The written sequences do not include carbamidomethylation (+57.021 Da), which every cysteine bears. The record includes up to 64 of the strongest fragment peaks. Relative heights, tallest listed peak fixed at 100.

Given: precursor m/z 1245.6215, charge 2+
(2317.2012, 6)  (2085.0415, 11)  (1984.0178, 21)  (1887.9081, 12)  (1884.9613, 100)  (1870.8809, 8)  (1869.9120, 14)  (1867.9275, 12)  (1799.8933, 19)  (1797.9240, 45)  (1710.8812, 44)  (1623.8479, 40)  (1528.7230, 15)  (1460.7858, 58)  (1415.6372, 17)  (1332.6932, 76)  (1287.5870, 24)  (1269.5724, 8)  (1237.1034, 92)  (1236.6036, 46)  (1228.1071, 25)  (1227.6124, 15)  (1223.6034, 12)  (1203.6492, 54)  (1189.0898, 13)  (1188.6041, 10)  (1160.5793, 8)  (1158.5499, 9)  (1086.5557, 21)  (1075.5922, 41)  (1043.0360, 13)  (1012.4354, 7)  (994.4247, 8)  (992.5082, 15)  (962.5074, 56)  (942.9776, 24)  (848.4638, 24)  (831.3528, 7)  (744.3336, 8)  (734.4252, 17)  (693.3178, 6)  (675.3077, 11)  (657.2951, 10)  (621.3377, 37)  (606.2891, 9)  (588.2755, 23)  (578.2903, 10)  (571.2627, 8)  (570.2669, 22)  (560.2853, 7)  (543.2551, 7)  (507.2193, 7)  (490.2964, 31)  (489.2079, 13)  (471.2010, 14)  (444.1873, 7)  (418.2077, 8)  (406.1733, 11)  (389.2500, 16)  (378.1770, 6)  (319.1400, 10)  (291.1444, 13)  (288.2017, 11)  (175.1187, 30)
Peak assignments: y1 (175.1187) | y2 (288.2017) | y3 (389.2500) | y4 (490.2964) | y5 (621.3377) | y6 (734.4252) | y7 (848.4638) | y8 (962.5074) | y9 (1075.5922) | y10 (1203.6492) | y11 (1332.6932) | y12 (1460.7858) | y13 (1623.8479) | y14 (1710.8812) | y15 (1797.9240) | y16 (1884.9613) | y16^2 (942.9776) | y17 (1984.0178) | y17^2 (992.5082) | y18 (2085.0415) | y18^2 (1043.0360) | y19^2 (1086.5557) | y21^2 (1188.6041) | b4 (319.1400) | b5 (406.1733) | b6 (507.2193) | b7 (606.2891) | b8 (693.3178) | b12 (1158.5499) | b13 (1287.5870) | b14 (1415.6372) | b15 (1528.7230) | b18 (1869.9120) | y16-NH3 (1867.9275) | b6-H2O (489.2079) | b7-H2O (588.2755) | b8-H2O (675.3077) | b11-H2O (1012.4354) | b12-NH3^2 (571.2627) | b13-H2O (1269.5724) | a4 (291.1444) | a5 (378.1770) | a7 (578.2903) | precursor-H2O^2 (1236.6036) | precursor-NH3^2 (1237.1034)
Candidate peptides:
- GGGFSTVSSSYKEQLNNLMTTLR, 99%
Mods: none
Precursor mass error: +2.6 ppm
Explained intensity: 84%
Cleavages seen: 20 of 22
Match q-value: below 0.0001
Order not shown by the fragments: G3-F4

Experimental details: organism=Nasonia vitripennis. Protein cleavage by trypsin. The mass spectrometer used for acquisition was Q Exactive HF.